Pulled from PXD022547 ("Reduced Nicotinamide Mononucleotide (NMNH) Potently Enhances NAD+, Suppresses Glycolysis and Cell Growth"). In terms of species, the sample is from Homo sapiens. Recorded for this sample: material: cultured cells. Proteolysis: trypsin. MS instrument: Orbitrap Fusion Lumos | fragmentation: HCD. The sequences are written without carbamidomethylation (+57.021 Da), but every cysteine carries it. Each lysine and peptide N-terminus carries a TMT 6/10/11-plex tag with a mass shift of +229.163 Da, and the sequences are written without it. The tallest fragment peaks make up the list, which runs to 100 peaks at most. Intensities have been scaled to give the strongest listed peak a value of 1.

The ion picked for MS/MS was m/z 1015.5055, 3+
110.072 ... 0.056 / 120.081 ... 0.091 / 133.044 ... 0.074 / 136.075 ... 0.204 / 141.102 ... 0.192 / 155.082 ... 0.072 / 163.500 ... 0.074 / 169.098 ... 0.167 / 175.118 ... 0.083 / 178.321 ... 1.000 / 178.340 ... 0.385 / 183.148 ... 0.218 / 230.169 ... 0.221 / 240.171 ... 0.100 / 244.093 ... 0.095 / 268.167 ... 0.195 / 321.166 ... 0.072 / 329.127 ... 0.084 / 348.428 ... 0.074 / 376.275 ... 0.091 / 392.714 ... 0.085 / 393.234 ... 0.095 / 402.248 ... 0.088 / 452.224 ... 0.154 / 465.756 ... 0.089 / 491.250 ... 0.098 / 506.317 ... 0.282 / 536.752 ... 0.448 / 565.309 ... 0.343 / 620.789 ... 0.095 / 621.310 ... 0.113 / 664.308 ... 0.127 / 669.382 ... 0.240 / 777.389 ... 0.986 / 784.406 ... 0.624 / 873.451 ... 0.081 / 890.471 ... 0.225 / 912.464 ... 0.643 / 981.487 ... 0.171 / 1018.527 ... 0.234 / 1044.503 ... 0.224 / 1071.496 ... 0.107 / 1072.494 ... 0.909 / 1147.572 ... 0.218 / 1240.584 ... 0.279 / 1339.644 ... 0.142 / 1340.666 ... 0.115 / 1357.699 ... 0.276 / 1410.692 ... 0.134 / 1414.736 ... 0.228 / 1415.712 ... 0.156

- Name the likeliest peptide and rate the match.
  YIYDQCPAVAGYGPIEQLPDYNRI
Probability: 99%

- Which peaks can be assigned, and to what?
  immonium C(cam) = 133.044; immonium Y = 136.075; PA-CO internal = 141.102; GP internal = 155.082; PA internal = 169.098; whole tag = 230.169; DQ internal = 244.093; PAV internal = 268.167; CPA internal = 329.127; b(1) = 393.234; y(3) = 402.248; b(2) = 506.317; y(4) = 565.309; b(3) = 669.382; y(6) = 777.389; b(4) = 784.406; y(7)-NH3 = 873.451; y(7) = 890.471; b(5) = 912.464; y(8) = 1018.527; a(6) = 1044.503; b(6) = 1072.494; y(9) = 1147.572; b(8) = 1240.584; b(9) = 1339.644; y(11) = 1357.699; b(10) = 1410.692; y(12) = 1414.736

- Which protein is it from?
  Cytochrome b-c1 complex subunit 1, mitochondrial (UQCRC1, P31930), residues 448 to 471.

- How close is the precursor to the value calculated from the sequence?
  The theoretical m/z is 1015.5057, which gives an error of -0.2 ppm.